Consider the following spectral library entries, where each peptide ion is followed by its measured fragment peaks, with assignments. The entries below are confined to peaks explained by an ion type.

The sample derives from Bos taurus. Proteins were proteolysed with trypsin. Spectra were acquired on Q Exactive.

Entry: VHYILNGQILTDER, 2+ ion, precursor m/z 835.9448
<peaks>
175.119[14.3%] (y_1)
209.139[20.0%] (a_2)
237.134[100.0%] (b_2)
304.161[61.0%] (y_2)
400.196[85.9%] (b_3)
414.211[8.4%] (int(HYI))
633.321[10.9%] (y_5)
931.482[22.9%] (y_8)
1045.521[44.9%] (y_9)
1158.607[64.3%] (y_10)
1271.687[38.0%] (y_11)
1434.754[70.5%] (y_12)
</peaks>
Conf.: firm, 99%

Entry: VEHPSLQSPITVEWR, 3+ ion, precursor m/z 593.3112
<peaks>
157.097[1.9%] (int(PS-CO))
158.092[6.4%] (y_1-NH3)
159.091[1.9%] (immonium W)
167.081[3.9%] (int(PS-H2O))
175.119[15.5%] (y_1)
183.149[22.5%] (int(PI-CO))
185.092[5.6%] (int(PS))
201.122[6.6%] (a_2)
211.144[5.9%] (int(PI))
229.118[3.8%] (b_2)
235.118[6.4%] (int(HP))
267.108[4.0%] (int(EH))
280.165[2.2%] (int(PSL-H2O))
294.181[2.1%] (int(PIT-H2O))
298.175[3.7%] (int(PSL))
312.192[3.8%] (int(PIT))
344.171[6.4%] (y_2-NH3)
348.166[4.4%] (b_3-H2O)
361.197[34.4%] (y_2)
366.176[24.5%] (b_3)
396.205[3.4%] (b_7 2+)
426.234[6.0%] (int(PSLQ))
430.716[4.4%] (b_8-H2O 2+)
439.720[3.3%] (b_8 2+)
490.239[13.8%] (y_3)
532.251[5.7%] (b_5-H2O)
550.260[10.3%] (b_5)
589.307[21.9%] (y_4)
635.349[6.2%] (a_6)
645.332[10.7%] (b_6-H2O)
663.344[15.3%] (b_6)
690.354[100.0%] (y_5)
791.402[15.1%] (b_7)
803.438[24.6%] (y_6)
850.440[4.0%] (a_8)
860.422[20.7%] (b_8-H2O)
878.432[21.4%] (b_8)
900.492[36.5%] (y_7)
987.522[16.8%] (y_8)
</peaks>
Conf.: firm, 99%